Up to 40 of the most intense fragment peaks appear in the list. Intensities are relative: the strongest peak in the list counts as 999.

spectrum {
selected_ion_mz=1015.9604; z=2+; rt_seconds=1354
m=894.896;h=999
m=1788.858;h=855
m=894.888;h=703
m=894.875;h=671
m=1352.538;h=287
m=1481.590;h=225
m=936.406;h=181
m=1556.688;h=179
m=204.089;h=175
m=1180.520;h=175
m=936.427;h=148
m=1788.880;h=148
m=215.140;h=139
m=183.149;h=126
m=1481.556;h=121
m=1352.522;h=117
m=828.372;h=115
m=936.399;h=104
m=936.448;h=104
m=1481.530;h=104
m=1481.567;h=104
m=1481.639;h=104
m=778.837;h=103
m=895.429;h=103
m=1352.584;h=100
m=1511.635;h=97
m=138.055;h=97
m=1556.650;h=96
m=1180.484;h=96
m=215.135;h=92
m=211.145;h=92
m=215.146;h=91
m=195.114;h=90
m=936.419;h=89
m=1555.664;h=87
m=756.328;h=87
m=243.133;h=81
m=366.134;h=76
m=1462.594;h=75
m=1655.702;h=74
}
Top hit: EIPPLEGDEDASRMEEVD (0.90)
PTMs: none
Calculated monoisotopic mass: 2029.8786 Da
Explained intensity: 19%
Residues whose order the peaks leave open: E1-I2, P3-L5, G7-D8, E9-D10, A11-D18
Peak assignments: 215.140 -> a(2); 243.133 -> b(2); 894.888 -> y(16)²⁺; 936.406 -> y(8); 1180.484 -> y(10); 1352.522 -> y(12); 1481.567 -> y(13)

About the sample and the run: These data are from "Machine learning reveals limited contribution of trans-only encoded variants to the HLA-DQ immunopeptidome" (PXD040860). The biological material was derived from Homo sapiens. These peptides were analyzed without prior protease digestion. Recorded on TripleTOF 5600.